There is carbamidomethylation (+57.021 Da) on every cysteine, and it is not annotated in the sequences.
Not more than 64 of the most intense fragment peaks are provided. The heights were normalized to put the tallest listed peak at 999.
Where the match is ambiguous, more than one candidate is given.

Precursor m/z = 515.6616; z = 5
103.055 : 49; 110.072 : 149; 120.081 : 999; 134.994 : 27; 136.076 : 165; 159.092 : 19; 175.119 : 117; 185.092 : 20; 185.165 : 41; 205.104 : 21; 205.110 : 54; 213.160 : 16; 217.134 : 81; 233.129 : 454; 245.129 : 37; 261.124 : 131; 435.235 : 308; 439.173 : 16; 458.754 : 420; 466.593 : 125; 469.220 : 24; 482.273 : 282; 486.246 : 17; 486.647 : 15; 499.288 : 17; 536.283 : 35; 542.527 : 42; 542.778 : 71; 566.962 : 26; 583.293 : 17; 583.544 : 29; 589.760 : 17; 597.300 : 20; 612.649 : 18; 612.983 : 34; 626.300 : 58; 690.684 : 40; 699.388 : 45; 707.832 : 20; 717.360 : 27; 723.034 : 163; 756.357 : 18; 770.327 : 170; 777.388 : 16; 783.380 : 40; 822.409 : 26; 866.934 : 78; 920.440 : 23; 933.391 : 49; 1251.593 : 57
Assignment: FPYPSFHWDPIRDPLRDPYR (90%)
Elemental formula: C123H168N32O30
Cleavages seen: 10 of 19
Order not fixed by the main ion series: S5-F6, W8-D9, P10-D13, P14-D17, P18-Y19
Identified fragments: 120.081 (F immonium), 233.129 (int(PY-CO)), 458.754 (y(7)^2), 435.235 (y(3)), 482.273 (int(DPIR)), 770.327 (int(PSFHWD)), 136.076 (Y immonium), 723.034 (y(17)^3), 110.072 (H immonium), 261.124 (int(PY)), 466.593 (y(11)^3), 175.119 (y(1)), 217.134 (a(2)), 699.388 (y(11)^2), 690.684 (y(16)^3), 245.129 (b(2)), 612.983 (y(14)^3 M+1), 566.962 (y(13)^3), 469.220 (int(PSFH)), 185.092 (int(PS)), 159.092 (W immonium), 612.649 (y(14)^3), 486.246 (y(19)^5), 439.173 (int(HWD)), 777.388 (y(18)^3)

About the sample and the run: The biological source of the sample is Homo sapiens. Conditions of this sample: strain: U2OS; material: cells; method: Q Exactive HF. Proteins were subjected to digestion with trypsin. Fragmentation was carried out by HCD.